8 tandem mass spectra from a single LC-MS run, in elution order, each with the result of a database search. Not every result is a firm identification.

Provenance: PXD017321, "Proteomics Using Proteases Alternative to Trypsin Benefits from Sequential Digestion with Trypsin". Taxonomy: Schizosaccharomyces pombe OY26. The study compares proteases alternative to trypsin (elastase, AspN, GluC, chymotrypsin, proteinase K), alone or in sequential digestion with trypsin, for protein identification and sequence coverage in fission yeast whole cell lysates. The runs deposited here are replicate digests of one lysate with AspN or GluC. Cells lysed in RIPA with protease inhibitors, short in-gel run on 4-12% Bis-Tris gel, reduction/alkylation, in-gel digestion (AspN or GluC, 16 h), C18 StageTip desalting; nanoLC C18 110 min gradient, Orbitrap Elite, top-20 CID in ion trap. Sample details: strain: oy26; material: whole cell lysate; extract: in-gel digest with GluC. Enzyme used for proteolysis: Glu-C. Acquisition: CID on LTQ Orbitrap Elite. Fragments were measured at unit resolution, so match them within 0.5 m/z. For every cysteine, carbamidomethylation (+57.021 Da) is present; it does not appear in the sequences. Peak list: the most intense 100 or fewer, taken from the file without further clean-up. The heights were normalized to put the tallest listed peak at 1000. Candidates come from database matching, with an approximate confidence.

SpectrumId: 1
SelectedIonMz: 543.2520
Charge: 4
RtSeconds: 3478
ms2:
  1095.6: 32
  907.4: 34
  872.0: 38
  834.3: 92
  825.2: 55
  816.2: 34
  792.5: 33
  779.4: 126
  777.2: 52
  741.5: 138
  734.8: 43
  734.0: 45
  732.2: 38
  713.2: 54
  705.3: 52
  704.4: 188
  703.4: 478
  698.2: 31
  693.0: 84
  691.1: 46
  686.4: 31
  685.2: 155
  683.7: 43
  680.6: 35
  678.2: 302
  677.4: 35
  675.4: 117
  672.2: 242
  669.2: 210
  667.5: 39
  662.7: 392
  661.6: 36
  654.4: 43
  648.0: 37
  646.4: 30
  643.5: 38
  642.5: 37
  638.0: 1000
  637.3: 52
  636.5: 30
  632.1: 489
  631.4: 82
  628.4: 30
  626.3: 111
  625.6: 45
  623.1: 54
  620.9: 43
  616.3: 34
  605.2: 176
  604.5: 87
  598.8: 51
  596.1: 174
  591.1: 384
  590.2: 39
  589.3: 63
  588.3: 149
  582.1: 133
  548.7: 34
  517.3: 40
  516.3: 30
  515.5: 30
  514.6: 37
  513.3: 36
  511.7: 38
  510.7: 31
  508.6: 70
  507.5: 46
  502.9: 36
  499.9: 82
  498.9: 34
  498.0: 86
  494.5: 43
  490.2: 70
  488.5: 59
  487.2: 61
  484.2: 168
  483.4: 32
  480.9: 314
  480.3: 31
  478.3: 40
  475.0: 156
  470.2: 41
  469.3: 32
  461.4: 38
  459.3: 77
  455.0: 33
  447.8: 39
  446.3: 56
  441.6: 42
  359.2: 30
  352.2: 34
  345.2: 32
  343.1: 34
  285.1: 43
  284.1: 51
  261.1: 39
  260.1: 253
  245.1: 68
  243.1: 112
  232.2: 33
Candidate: VCPAN[Deamidated]WHKGSDTIDTKNPE (0.85) / anything else (0.15)
Formula: C92H140N26O33S | Mass error: -0.4 ppm
Peak annotations:
245.1,y2 +PE
359.2,y3 +N
487.2,y4 +K
588.3,y5 +T
703.4,y6 +D
638.0,y17 3+
260.1,b2 +VC
498.0,b8 2+
678.2,b12 2+
675.4,b18 3+
685.2,y6-H2O or y18-H2O 3+
589.3,y5 iso1
704.4,y6 iso1

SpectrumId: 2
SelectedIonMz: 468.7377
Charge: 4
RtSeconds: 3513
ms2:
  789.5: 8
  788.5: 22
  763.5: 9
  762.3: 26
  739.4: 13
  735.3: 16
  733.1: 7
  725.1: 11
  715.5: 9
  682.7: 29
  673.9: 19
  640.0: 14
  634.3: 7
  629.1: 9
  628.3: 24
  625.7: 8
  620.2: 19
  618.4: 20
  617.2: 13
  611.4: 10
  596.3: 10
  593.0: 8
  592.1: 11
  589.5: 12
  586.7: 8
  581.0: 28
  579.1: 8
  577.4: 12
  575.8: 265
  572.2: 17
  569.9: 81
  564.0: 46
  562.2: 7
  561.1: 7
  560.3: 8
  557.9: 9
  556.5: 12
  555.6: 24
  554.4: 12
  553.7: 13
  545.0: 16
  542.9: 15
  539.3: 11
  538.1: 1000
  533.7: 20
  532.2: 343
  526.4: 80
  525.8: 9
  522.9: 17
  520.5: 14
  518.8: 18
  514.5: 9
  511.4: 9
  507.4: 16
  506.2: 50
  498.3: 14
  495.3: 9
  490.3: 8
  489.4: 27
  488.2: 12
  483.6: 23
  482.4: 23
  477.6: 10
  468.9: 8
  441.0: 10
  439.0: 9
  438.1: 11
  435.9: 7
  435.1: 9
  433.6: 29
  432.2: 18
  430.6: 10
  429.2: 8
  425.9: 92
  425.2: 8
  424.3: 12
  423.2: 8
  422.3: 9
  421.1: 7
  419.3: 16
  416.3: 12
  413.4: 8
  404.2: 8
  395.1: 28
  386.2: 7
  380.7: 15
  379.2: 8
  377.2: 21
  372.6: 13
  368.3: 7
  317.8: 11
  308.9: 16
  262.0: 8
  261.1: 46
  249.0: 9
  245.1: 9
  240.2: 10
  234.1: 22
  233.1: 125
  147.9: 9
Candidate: FLYTRWKN[Deamidated]GAQEKTE (0.90)
Formula: C85H126N22O26 | Mass error: +0.2 ppm
Peak annotations:
377.2,y3 +KTE
506.2,y4 +E
762.3,y7 +GAQ
538.1,y13 3+
261.1,b2 +FL
532.2,y13-H2O 3+
233.1,a2
507.4,y4 iso1

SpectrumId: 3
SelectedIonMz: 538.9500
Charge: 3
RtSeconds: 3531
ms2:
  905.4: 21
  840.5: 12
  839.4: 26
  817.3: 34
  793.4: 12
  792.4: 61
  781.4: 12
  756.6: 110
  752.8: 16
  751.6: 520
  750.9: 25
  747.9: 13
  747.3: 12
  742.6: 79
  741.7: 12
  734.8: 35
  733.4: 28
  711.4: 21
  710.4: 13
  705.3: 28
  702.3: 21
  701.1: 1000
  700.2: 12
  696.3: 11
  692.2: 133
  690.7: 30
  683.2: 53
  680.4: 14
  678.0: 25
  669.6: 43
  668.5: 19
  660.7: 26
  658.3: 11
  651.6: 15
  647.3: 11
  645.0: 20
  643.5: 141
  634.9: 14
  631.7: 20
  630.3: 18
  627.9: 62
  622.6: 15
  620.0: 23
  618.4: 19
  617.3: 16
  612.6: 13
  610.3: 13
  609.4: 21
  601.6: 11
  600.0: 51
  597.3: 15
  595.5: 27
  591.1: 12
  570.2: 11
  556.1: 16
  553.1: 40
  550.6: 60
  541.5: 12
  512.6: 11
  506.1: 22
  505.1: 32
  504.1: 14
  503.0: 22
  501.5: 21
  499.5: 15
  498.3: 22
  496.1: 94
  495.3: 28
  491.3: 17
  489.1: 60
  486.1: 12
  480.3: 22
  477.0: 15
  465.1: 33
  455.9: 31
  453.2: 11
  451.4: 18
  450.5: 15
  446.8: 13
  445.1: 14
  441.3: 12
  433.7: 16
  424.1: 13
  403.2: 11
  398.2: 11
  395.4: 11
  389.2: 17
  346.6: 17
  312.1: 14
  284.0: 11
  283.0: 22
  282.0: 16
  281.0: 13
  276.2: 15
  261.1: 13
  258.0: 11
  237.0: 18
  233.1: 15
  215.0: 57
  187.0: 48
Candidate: ITN[Deamidated]SVGHLSSTKIQE (0.95)
Formula: C68H115N19O26 | Mass error: +1.3 ppm
Peak annotations:
705.3,y6
792.4,y7 +S
905.4,y8 +L
600.0,y11 2+ +VGH
643.5,y12 2+ +S
701.1,y13 2+ +N[Deamidated]
751.6,y14 2+ +T
215.0,b2 +IT
455.9,b9 2+
498.3,b5-H2O
187.0,a2
793.4,y7 iso1

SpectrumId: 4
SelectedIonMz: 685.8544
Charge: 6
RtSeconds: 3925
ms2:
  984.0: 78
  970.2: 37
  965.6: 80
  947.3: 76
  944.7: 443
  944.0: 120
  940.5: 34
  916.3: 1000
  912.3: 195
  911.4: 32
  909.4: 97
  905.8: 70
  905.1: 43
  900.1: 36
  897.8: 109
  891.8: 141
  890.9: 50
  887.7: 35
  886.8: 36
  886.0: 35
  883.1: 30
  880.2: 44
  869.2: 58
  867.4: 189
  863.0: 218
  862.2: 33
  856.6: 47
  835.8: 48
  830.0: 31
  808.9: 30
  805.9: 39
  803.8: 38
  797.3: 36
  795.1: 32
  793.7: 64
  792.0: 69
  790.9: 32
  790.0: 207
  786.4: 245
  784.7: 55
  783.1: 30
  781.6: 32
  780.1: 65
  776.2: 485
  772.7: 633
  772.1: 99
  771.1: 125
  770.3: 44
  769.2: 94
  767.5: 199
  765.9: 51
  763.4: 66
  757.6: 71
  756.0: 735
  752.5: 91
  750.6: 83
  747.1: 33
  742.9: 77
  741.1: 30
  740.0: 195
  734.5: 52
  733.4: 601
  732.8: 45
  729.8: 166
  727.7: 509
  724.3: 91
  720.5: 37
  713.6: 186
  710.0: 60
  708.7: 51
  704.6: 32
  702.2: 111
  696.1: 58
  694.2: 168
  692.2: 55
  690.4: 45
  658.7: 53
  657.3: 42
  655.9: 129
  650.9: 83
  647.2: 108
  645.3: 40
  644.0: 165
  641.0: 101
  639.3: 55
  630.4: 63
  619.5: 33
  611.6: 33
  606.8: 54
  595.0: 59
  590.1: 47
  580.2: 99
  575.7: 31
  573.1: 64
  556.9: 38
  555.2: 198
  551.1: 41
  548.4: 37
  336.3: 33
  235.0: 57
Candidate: TNNLKKTVYLIRHGQAQHNVGPDEDHNIRDPVLTSE picked at isotope +1 (0.30) / TN[Deamidated]NLKKTVYLIRHGQAQHNVGPDEDHNIRDPVLTSE (0.15) / TNN[Deamidated]LKKTVYLIRHGQAQHNVGPDEDHNIRDPVLTSE (0.10) / TNNLKKTVYLIRHGQAQHNVGPDEDHN[Deamidated]IRDPVLTSE (0.10) / anything else (0.35)
The extra dalton could be deamidation or an isotope peak.
Peak annotations, taking the likeliest candidate:
336.3,y3 +TSE
548.4,y5 +VL
916.3,y8 +RDP
641.0,y11 2+ +HNI
740.0,b19 3+
944.0,b25 3+

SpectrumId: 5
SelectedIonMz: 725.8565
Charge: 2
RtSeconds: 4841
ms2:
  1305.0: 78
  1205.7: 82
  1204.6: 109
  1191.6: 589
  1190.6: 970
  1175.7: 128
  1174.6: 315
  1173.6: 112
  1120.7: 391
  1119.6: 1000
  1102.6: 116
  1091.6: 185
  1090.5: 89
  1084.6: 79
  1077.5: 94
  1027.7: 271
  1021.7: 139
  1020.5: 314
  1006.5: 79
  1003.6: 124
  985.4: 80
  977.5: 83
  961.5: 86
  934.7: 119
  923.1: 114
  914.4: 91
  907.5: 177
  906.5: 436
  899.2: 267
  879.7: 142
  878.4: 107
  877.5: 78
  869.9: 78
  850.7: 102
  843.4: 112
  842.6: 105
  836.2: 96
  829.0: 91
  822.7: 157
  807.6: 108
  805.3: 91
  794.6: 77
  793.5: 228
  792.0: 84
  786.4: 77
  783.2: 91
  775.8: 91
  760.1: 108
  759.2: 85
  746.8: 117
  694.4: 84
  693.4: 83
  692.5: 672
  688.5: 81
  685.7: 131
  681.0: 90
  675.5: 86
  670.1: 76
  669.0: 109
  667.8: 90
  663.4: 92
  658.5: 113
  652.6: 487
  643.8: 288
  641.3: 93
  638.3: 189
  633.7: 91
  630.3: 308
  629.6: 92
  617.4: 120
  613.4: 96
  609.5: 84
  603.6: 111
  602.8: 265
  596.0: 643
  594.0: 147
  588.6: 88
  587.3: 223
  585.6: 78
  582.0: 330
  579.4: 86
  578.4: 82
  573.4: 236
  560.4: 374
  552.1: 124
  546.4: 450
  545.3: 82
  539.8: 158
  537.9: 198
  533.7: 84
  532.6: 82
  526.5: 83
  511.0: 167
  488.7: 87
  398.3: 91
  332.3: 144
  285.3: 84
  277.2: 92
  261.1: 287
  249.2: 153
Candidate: LYGKN[Deamidated]DDVNVALE (0.90)
Formula: C63H99N15O24 | Mass error: -0.2 ppm
Peak annotations:
261.1,y2 +LE
332.3,y3 +A
545.3,y5 +NV
1174.6,y11
277.2,b2 +LY
692.5,b6
906.5,b8 +DV
1020.5,b9 +N
1119.6,b10 +V
1190.6,b11 +A
596.0,b11 2+
652.6,b12 2+ +L
1102.6,b10-NH3
1173.6,b11-NH3
249.2,a2
560.4,b10 2+ or b5-NH3
693.4,b6 iso1
907.5,b8 iso1
1120.7,b10 iso1
1175.7,y11 iso1
1191.6,b11 iso1

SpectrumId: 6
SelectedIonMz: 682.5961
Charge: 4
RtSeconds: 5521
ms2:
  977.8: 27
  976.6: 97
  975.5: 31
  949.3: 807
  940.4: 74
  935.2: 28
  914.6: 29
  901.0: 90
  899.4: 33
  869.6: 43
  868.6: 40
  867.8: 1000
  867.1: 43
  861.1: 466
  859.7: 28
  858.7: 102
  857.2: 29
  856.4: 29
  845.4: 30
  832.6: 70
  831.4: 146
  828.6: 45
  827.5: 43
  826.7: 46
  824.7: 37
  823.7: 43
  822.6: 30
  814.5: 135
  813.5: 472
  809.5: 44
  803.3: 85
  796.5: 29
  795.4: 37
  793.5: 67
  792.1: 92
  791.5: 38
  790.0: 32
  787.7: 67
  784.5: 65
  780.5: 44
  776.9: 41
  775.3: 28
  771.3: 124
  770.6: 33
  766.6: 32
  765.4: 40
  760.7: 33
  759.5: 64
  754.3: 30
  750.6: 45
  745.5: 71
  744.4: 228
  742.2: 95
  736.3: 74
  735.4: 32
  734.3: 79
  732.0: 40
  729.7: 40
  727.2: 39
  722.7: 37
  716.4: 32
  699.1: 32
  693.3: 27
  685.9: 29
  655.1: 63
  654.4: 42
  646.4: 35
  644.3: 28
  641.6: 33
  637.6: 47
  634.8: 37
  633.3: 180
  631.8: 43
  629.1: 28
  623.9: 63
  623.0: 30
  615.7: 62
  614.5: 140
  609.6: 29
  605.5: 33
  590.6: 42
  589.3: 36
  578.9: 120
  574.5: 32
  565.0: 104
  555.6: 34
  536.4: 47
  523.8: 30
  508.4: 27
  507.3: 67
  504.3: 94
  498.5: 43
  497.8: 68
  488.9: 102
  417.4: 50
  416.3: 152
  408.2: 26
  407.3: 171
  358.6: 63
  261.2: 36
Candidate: ANFQQAVKKLVN[Deamidated]DFEYPTESLRE (0.70) / AN[Deamidated]FQQAVKKLVNDFEYPTESLRE (0.15)
The doubt is over which residue is modified.
Peak annotations, taking the likeliest candidate:
504.3,y4
633.3,y5 +E
734.3,y6 +T
831.4,y7 +P
416.3,y7 2+
589.3,b5
759.5,b7 +AV
565.0,b10 2+ +KKL
803.3,b14 2+
867.8,b15 2+ +E
578.9,b15 3+
949.3,b16 2+ +Y
771.3,b20 3+
861.1,b22 3+ +LR
813.5,y7-H2O
614.5,b11 2+ or y15 3+
735.4,y6 iso1
760.7,b7 iso1
814.5,y7-H2O iso1
832.6,y7 iso1

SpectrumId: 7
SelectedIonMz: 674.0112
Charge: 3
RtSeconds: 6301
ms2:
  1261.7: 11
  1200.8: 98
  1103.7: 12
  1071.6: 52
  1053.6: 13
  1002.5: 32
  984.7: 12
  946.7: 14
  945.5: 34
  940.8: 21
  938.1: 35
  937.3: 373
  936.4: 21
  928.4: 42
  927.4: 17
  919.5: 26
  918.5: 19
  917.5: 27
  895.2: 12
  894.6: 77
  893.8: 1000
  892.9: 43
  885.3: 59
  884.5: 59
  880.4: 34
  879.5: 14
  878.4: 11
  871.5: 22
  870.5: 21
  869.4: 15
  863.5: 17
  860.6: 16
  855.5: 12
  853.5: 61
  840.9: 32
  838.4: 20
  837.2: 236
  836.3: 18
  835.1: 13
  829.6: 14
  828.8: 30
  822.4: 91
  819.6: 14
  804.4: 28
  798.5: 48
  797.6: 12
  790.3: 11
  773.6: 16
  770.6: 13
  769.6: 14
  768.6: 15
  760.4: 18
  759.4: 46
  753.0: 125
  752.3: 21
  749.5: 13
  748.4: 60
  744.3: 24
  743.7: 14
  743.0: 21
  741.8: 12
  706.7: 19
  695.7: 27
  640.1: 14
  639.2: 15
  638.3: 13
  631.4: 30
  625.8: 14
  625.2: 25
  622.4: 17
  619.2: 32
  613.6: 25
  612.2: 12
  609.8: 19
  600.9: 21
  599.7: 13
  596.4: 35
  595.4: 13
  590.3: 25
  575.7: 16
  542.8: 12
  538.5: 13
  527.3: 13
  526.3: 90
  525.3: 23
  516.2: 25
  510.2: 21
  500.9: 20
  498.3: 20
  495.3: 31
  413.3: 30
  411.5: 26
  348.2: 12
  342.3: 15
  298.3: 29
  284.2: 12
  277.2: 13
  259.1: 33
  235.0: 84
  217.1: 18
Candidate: WN[Deamidated]KLNLFTGWKDPALSE (0.45) / WNKLN[Deamidated]LFTGWKDPALSE (0.45)
The doubt is over which residue is modified.
Peak annotations, taking the likeliest candidate:
235.0,y2 +SE
516.2,y5 +PAL
759.4,y7 +KD
945.5,y8 +W
1002.5,y9 +G
753.0,b12 2+
837.2,b14 2+ +PA
893.8,b15 2+ +L
937.3,b16 2+ +S
498.3,y5-H2O
413.3,b3-NH3
525.3,b4-H2O
526.3,b4-NH3
527.3,b4-NH3 iso1
760.4,y7 iso1

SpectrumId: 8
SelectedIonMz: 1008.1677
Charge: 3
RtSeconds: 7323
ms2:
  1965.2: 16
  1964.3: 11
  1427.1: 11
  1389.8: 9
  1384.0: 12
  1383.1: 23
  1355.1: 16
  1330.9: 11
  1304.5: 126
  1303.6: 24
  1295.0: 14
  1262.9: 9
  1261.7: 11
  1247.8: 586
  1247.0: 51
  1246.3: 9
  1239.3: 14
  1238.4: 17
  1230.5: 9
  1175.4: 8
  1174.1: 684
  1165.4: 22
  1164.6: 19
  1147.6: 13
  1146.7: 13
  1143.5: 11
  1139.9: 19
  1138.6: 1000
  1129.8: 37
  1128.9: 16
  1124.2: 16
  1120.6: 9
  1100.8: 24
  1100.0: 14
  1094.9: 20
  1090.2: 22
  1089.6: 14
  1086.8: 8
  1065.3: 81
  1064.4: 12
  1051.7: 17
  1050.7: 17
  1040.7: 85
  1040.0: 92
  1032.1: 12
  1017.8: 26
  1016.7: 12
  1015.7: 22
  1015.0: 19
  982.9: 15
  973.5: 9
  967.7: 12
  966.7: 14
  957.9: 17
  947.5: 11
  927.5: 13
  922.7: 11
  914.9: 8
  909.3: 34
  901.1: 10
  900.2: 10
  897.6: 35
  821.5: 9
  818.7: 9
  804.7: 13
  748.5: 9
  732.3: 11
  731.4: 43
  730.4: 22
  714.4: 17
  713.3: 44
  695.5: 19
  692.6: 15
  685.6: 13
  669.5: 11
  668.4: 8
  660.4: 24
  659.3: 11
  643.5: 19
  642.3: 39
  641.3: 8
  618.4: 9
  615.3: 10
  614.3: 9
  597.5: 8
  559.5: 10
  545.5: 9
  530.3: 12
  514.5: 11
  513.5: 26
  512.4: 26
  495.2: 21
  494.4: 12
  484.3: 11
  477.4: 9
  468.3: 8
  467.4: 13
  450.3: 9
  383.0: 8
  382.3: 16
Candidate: GNSGTLFAPVN[Deamidated]GIWSMKDEPVEFLGKVE (0.65) / anything else (0.35)
Peak annotations:
1017.8,y9
897.6,y15 2+
1040.0,y18 2+ +N[Deamidated]GI
1174.1,y21 2+ +APV
1247.0,y22 2+ +F
1303.6,y23 2+ +L
1383.1,y25 2+ +GT
512.4,b6-H2O
660.4,b7-NH3
730.4,b8-H2O
731.4,b8-NH3
732.3,b8-NH3 iso1